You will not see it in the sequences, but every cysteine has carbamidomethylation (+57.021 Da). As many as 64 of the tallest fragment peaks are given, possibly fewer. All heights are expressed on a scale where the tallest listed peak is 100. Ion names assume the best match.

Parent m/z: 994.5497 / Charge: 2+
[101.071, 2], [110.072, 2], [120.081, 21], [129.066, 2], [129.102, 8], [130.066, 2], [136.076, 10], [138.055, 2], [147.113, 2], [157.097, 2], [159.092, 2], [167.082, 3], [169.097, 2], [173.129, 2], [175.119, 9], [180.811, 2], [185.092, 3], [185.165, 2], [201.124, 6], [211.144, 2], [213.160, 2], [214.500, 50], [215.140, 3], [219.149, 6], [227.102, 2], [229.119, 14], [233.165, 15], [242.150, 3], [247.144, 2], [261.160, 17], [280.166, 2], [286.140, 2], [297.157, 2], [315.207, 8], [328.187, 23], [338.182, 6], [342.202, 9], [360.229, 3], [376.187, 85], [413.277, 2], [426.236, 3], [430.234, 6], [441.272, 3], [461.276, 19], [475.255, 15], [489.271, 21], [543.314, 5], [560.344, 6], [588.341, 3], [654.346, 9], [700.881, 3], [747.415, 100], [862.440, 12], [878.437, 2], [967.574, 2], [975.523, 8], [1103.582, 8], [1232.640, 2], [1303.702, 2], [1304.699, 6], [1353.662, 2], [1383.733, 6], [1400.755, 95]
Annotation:
175.119: y1
338.182: y2
747.415: y6
862.440: y7
975.523: y8
1103.582: y9
1303.702: y11
1400.755: y12
700.881: y12(2+)
261.160: b2
376.187: b3
489.271: b4
588.341: b5
1383.733: y12-NH3
233.165: a2
461.276: a4
560.344: a5
157.097: int PS-CO
167.082: int PS-H2O
169.097: int PA
173.129: int SL-CO
185.092: int PS
185.165: int LV-CO
201.124: int SL
213.160: int LV
229.119: int LD
242.150: int LQ
297.157: int PAQ
328.187: int DLV
342.202: int LDL
426.236: int PSLQ
441.272: int LDLV
654.346: int PSLQLD
101.071: imm. Q
120.081: imm. F
136.076: imm. Y
Proposed peptide: FLDLVPSLQLDPAQIYR [firm, 99%]
Modifications: none; Elemental formula: C93H146N22O26; Theoretical neutral mass: 1987.0779 Da; Precursor mass error: +3.5 ppm; Bond coverage: 11 of 16; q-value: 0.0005

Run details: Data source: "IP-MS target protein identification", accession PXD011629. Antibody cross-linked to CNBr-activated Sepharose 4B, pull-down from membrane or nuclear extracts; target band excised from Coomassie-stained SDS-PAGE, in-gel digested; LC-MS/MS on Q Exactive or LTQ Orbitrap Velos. Sample details: material: SDS-PAGE gel band of immunoprecipitate; treatment: immunoprecipitation with monoclonal antibody; extract: antibody pull-down, in-gel digest. Digested with trypsin. Precursors were fragmented using HCD.